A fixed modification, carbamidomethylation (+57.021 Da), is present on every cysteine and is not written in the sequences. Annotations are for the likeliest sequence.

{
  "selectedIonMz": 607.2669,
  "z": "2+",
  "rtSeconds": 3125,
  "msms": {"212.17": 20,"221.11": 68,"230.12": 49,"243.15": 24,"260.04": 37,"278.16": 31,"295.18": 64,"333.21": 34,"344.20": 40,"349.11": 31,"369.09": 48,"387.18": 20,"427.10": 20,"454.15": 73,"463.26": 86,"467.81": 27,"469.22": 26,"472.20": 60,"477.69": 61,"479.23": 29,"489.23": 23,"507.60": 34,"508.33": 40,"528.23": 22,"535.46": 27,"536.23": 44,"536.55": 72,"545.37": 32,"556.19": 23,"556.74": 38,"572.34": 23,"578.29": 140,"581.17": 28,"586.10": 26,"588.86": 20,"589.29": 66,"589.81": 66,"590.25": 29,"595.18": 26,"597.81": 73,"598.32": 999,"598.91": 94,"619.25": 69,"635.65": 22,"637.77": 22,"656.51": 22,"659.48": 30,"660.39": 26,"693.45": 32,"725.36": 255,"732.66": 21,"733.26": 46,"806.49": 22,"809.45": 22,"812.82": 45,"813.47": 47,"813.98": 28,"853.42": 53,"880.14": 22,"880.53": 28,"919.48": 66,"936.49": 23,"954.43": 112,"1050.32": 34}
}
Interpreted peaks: 243.15 -> b2-NH3, 260.04 -> b2, 278.16 -> y2, 333.21 -> a3, 344.20 -> b3-NH3, 463.26 -> y4, 472.20 -> b4-NH3, 489.23 -> b4, 578.29 -> y5, 598.32 -> parent-H2O++, 619.25 -> b5-NH3, 725.36 -> y6, 733.26 -> b6-H2O, 853.42 -> y7, 919.48 -> b8-NH3, 954.43 -> y8
Best hit: QMTQFDNAMK
Assignment confidence: 0.99
Intensity explained: 54%
Source protein: O-methyltransferase C-terminal domain-containing protein (AB1Y20_009594, A0AB34K5E3)
Location: 202-211
Organism: Prymnesium parvum
Neutral mass: 1212.519 Da
Order not shown by the fragments: Q1-M2, N7-A8, M9-K10

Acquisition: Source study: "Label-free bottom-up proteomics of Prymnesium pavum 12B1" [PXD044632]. This one is from Prymnesium parvum. Conditions of this sample: strain: 12B1; material: lyophilized cell pellet; extract: tryptic peptides (urea/SDS lysate). The digest was prepared with trypsin. MS/MS on Orbitrap Fusion, fragmentation by CID. The fragment scans are low resolution (about ±0.5 m/z).